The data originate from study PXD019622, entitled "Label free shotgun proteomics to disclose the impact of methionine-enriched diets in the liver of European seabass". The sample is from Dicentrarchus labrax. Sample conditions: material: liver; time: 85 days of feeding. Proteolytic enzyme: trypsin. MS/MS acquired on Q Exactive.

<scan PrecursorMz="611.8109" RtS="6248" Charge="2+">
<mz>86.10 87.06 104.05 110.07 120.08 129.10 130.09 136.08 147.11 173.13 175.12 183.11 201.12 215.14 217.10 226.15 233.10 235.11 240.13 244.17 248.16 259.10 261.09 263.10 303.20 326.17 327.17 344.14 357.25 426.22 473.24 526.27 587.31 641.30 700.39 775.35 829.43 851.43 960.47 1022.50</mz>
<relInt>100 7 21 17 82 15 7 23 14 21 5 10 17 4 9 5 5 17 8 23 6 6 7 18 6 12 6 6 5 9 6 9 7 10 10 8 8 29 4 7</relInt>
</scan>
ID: LSGNPLDFMTK (0.99)
Molecular formula: C54H87N13O17S | Calculated mass: 1221.6064 Da | Error: +0.7 ppm | Explained intensity: 68% | Cleavages seen: 6 of 10 | Protein: LRRCT domain-containing protein (LOC127367924, A0A8C4H426) | Protein positions: 186-196 | Order taken from the database: L1-S2, G3-N4, P5-L6, F8-M9
Annotated peaks: y1 (147.11), y2 (248.16), y4 (526.27), y5 (641.30), y7 (851.43), y7²⁺ (426.22), y9 (1022.50), b2 (201.12), y1-H2O (129.10), y1-NH3 (130.09), b2-H2O (183.11), b3-H2O (240.13), a2 (173.13), int MT (233.10), int SGN (259.10), int PLD (326.17), int PLDF (473.24), imm(L/I) (86.10), imm(N) (87.06), imm(M) (104.05), imm(F) (120.08)
Probable co-eluting peptide: FDMELDDLPK, charge 2, m/z 611.79; its peaks: y2 (244.17), b2 (263.10), y3 (357.25), y5 (587.31), y6 (700.39), y7 (829.43), y8 (960.47)